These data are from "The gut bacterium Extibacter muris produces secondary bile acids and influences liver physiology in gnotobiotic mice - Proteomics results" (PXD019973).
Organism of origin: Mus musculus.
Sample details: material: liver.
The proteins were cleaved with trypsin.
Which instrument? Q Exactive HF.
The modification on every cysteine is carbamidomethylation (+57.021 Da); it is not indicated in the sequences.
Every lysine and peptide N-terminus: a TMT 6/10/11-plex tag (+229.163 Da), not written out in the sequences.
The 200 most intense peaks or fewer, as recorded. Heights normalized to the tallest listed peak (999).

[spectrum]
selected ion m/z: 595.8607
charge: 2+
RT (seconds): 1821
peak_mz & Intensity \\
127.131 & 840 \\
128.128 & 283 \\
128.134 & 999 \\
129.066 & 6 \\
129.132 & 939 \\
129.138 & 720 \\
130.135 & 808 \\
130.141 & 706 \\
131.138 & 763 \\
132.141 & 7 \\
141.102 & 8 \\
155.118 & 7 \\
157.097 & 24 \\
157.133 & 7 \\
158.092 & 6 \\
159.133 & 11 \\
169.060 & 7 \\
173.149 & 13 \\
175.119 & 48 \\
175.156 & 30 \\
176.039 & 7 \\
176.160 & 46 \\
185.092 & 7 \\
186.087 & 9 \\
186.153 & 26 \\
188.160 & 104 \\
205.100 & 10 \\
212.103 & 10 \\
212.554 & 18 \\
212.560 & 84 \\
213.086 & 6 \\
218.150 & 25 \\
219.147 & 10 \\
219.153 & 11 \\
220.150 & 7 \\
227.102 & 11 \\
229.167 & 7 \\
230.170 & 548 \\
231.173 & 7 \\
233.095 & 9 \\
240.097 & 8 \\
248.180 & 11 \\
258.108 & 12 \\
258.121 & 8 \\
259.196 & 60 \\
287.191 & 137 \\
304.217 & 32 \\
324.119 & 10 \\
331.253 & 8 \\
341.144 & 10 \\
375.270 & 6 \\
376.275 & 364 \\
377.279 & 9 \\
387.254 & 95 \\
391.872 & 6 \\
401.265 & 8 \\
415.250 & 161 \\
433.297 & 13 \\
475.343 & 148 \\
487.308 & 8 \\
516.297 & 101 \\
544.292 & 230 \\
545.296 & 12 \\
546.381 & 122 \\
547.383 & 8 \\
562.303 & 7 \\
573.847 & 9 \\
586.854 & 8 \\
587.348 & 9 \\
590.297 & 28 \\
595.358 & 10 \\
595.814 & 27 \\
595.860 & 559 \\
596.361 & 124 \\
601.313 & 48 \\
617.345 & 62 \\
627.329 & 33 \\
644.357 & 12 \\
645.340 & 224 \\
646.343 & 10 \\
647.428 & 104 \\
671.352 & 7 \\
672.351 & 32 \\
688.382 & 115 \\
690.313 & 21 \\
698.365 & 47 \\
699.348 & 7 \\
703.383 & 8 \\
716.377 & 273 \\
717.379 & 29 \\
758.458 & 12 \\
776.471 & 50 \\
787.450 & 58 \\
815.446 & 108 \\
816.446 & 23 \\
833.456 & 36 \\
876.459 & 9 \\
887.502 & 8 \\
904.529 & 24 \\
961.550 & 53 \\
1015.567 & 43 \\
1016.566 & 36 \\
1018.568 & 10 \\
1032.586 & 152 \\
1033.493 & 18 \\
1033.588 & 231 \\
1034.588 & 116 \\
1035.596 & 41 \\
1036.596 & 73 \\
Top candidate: GQETAVK
Confidence: 0.99
Other possibilities: none in contention
Mods: only the fixed ones; Molecular formula: C46[13C]8H93N11[15N]2O16; Precursor error: -0.3 ppm; Matched intensity: 85%; Bond coverage: 6 of 6; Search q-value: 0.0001; Protein match: Starch-binding domain-containing protein 1 (Stbd1, Q8C7E7); Residues: 150-156; Taxon: Mus musculus; Residues the ladder does not order: none
Identified fragments: 376.275 = y1 | 475.343 = y2 | 546.381 = y3 | 647.428 = y4 | 776.471 = y5 | 904.529 = y6 | 287.191 = b1 | 415.250 = b2 | 544.292 = b3 | 645.340 = b4 | 716.377 = b5 | 815.446 = b6 | 758.458 = y5-H2O | 887.502 = y6-NH3 | 627.329 = b4-H2O | 698.365 = b5-H2O | 699.348 = b5-NH3 | 259.196 = a1 | 387.254 = a2 | 516.297 = a3 | 617.345 = a4 | 688.382 = a5 | 787.450 = a6 | 586.854 = precursor-H2O 2+ | 587.348 = precursor-NH3 2+ | 595.860 = precursor 2+ | 240.097 = internal-QE-H2O | 258.108 = internal-QE | 230.170 = cleaved tag | 127.131 = tag reporter | 128.128 = tag reporter | 128.134 = tag reporter | 129.132 = tag reporter | 129.138 = tag reporter | 130.135 = tag reporter | 130.141 = tag reporter | 131.138 = tag reporter | 132.141 = tag reporter 13C | 231.173 = cleaved tag 13C | 377.279 = y1 13C | 545.296 = b3 13C | 547.383 = y3 13C | 596.361 = precursor 2+ 13C | 646.343 = b4 13C | 717.379 = b5 13C | 816.446 = b6 13C